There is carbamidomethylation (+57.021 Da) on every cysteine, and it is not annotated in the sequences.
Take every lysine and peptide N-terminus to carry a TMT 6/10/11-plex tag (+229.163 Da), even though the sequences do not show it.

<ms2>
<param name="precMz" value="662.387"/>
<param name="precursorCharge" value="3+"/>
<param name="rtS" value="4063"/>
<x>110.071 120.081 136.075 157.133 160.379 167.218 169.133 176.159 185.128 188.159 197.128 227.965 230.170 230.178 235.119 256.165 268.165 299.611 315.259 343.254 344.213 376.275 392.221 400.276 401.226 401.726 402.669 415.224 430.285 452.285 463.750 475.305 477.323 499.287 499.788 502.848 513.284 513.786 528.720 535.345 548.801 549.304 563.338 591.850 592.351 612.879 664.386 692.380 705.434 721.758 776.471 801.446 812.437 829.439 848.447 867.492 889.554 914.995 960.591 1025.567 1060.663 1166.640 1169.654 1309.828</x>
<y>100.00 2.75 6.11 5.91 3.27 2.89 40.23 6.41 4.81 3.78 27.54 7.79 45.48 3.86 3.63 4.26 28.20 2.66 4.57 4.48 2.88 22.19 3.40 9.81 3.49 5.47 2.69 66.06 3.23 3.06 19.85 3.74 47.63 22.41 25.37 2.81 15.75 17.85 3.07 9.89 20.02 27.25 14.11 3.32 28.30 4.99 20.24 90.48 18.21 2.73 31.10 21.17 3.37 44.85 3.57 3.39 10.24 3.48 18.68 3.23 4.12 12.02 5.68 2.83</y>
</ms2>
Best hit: LGYEHPVAIALDTK (almost certain)
Monoisotopic mass: 1984.1399 Da
Explained intensity: 84%
Bonds covered: 13 of 13
Protein match: Pyruvate kinase (Pyk, O62619)
Protein positions: 105-118
Protein's organism: Drosophila melanogaster
Order taken from the database: none
What each peak is: {"376.28": "y_1", "477.32": "y_2", "592.35": "y_3", "705.43": "y_4", "776.47": "y_5", "889.55": "y_6", "960.59": "y_7", "343.25": "b_1", "400.28": "b_2", "563.34": "b_3", "692.38": "b_4", "829.44": "b_5", "415.22": "b_5 2+", "463.75": "b_6 2+", "1025.57": "b_7", "513.28": "b_7 2+", "548.80": "b_8 2+", "344.21": "y_4-H2O 2+", "315.26": "a_1", "535.35": "a_3", "664.39": "a_4", "801.45": "a_5", "157.13": "int(AI-CO)", "169.13": "int(PV-CO)", "185.13": "int(AI)", "197.13": "int(PV)", "235.12": "int(HP)", "256.17": "int(AIA)", "268.17": "int(PVA)", "452.29": "int(PVAIA)", "110.07": "Imm-H", "136.08": "Imm-Y", "230.17": "cleaved tag", "513.79": "b_7 2+ isotope", "549.30": "b_8 2+ isotope"}

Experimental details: Sample source (organism): Drosophila melanogaster. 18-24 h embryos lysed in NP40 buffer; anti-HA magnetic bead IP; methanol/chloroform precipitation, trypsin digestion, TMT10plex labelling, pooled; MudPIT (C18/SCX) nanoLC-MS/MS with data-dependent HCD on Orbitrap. Sample details: material: embryos; time: 18-24 h after egg laying; extract: anti-HA immunoprecipitation; mixed conditions: BRWD3-HA IP and Oregon-R control IP, 3 replicates each. Protein cleavage by trypsin. The instrument was Orbitrap Fusion, and the fragmentation method was HCD.